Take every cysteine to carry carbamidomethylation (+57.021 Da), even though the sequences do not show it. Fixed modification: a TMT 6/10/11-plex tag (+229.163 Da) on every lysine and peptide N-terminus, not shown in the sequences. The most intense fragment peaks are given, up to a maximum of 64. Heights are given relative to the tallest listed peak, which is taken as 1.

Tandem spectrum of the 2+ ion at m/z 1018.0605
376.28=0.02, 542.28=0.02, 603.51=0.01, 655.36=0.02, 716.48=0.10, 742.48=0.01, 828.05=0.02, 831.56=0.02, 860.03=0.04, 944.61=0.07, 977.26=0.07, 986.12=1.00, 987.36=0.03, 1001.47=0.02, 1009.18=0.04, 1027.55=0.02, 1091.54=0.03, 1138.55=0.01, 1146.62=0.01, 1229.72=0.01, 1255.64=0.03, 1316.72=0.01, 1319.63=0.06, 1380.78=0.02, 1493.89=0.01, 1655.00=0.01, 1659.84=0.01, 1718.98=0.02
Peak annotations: 376.28 is y1 +K; 603.51 is y3 +NL; 716.48 is y4 +L; 831.56 is y5 +D; 944.61 is y6 +I; 1380.78 is y10; 860.03 is y13++ +PQI; 655.36 is b4; 742.48 is b5 +S; 1091.54 is b8 +M(ox)SD; 1319.63 is b10 +ID; 1659.84 is b13 +LNL; 1009.18 is precursor-H2O++
Match: SPQISM(ox)SDIDLNLK (high)
Mods: oxidation on M6 | Formula: C82[13C]8H153N19[15N]2O29S | Theoretical neutral mass: 2034.1073 Da | Bond coverage: 8 of 13 | Protein: Neuroblast differentiation-associated protein AHNAK (AHNAK, Q09666) | Location: 4516-4529 | Organism: Homo sapiens | Precursor neutral mass: 2034.106 Da | Order taken from the database: P2-I4, M6-D8, N12-L13

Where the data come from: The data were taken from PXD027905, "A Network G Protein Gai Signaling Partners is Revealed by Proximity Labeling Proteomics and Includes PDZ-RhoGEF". The sample is from Homo sapiens. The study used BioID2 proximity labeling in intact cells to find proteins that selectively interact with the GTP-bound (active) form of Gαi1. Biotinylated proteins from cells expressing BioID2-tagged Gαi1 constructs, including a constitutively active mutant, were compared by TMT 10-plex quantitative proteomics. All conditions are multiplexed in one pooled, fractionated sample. Proteins were subjected to digestion with trypsin. Run on Orbitrap Fusion, fragmented with CID. Fragment masses are of low resolution, good to about 0.5 m/z.